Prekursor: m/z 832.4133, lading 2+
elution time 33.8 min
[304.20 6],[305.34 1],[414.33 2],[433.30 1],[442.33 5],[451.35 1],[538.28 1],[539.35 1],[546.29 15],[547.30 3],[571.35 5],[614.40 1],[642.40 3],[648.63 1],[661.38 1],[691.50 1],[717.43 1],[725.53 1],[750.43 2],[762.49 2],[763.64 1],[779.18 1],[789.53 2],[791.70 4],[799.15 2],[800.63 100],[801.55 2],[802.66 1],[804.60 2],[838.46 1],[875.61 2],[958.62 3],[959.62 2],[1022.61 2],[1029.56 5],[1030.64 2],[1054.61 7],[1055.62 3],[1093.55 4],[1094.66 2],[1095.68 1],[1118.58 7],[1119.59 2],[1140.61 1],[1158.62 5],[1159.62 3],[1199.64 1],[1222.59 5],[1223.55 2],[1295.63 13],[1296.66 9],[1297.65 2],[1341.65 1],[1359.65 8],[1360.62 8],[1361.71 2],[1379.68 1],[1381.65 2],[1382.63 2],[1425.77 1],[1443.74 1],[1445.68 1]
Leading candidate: (itraq8)-HEAM(ox)ITDLEER (prob. 0.99)
Calculated monoisotopic mass: 1662.8190 Da
Backbone bonds with an ion: 6 of 10
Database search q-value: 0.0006
Neutral mass: 1662.812 Da
Residues the ladder does not order: I5-D7, L8-E9, E10-R11
Annotated peaks:
[304.20 6] y2,[305.34 1] ?,[414.33 2] a1,[433.30 1] ?,[442.33 5] b1,[451.35 1] ?,[538.28 1] ?,[539.35 1] ?,[546.29 15] y4,[547.30 3] ?,[571.35 5] b2,[614.40 1] ?,[642.40 3] b3,[648.63 1] ?,[661.38 1] ?,[691.50 1] ?,[717.43 1] ?,[725.53 1] ?,[750.43 2] ?,[762.49 2] ?,[763.64 1] ?,[779.18 1] ?,[789.53 2] ?,[791.70 4] ?,[799.15 2] ?,[800.63 100] ?,[801.55 2] ?,[802.66 1] ?,[804.60 2] ?,[838.46 1] ?,[875.61 2] y7,[958.62 3] ?,[959.62 2] ?,[1022.61 2] ?,[1029.56 5] ?,[1030.64 2] ?,[1054.61 7] ?,[1055.62 3] ?,[1093.55 4] y9,[1094.66 2] y9 M+1,[1095.68 1] ?,[1118.58 7] b7,[1119.59 2] b7 M+1,[1140.61 1] ?,[1158.62 5] ?,[1159.62 3] ?,[1199.64 1] ?,[1222.59 5] y10,[1223.55 2] y10 M+1,[1295.63 13] ?,[1296.66 9] ?,[1297.65 2] ?,[1341.65 1] ?,[1359.65 8] ?,[1360.62 8] ?,[1361.71 2] ?,[1379.68 1] ?,[1381.65 2] ?,[1382.63 2] ?,[1425.77 1] ?,[1443.74 1] ?,[1445.68 1] ?

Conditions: The sample is from Rattus rattus. The sample: material: INS-1E insulinoma cells; strain: INS-1E. The digesting enzyme was trypsin. Peptides were fragmented with CID and the spectra were recorded on LTQ Orbitrap Velos. Expect fragment mass errors of up to 0.5 m/z.